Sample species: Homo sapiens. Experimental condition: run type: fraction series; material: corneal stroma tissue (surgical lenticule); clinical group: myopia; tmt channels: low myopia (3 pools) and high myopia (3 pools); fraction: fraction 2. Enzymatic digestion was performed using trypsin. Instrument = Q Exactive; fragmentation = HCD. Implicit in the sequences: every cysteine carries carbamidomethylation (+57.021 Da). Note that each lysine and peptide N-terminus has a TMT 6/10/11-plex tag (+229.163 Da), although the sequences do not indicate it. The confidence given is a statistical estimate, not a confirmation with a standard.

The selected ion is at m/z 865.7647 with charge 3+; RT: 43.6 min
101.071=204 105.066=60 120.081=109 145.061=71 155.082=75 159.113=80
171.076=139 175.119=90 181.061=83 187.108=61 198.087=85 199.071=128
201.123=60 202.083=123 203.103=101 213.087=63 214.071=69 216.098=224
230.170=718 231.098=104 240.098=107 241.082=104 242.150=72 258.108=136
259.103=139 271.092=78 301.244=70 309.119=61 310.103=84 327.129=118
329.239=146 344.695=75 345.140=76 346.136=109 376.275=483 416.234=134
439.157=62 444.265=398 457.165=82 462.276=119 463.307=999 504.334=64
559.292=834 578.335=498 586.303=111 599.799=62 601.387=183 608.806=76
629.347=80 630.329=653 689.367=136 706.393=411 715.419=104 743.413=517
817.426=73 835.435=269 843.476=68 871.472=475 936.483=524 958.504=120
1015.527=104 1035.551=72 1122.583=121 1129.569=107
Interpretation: VDN[Deamidated]ALQSGNSQESVTEQDSK (prob. 99%)
Modifications: deamidation on N3
Elemental formula: C100[13C]8H177N27[15N]2O44
Error: +0.4 ppm
Intensity explained: 83%
Bond coverage: 17 of 19
Order not fixed by the main ion series: S10-E12
Marked peaks: 101.071 -> imm. Q, 145.061 -> int(SG), 159.113 -> int(SV-CO), 187.108 -> int(SV), 198.087 -> int(QS-H2O), 201.123 -> int(VT), 202.083 -> int(NS), 203.103 -> int(TE-CO), 213.087 -> int(TE-H2O), 216.098 -> int(QS), 230.170 -> intact tag, 231.098 -> int(TE), 240.098 -> int(QE-H2O), 242.150 -> int(LQ), 258.108 -> int(QE), 259.103 -> int(SGN), 301.244 -> a1, 327.129 -> int(SQE-H2O), 329.239 -> b1, 344.695 -> y4-H2O^2, 345.140 -> int(SQE), 346.136 -> int(SGNS), 376.275 -> y1, 444.265 -> b2, 463.307 -> y2, 559.292 -> b3, 578.335 -> y3, 630.329 -> b4, 689.367 -> y4-NH3, 706.393 -> y4, 715.419 -> a5, 743.413 -> b5, 817.426 -> y5-H2O, 835.435 -> y5, 843.476 -> a6, 871.472 -> b6, 936.483 -> y6, 958.504 -> b7, 1015.527 -> b8, 1035.551 -> y7, 1122.583 -> y8, 1129.569 -> b9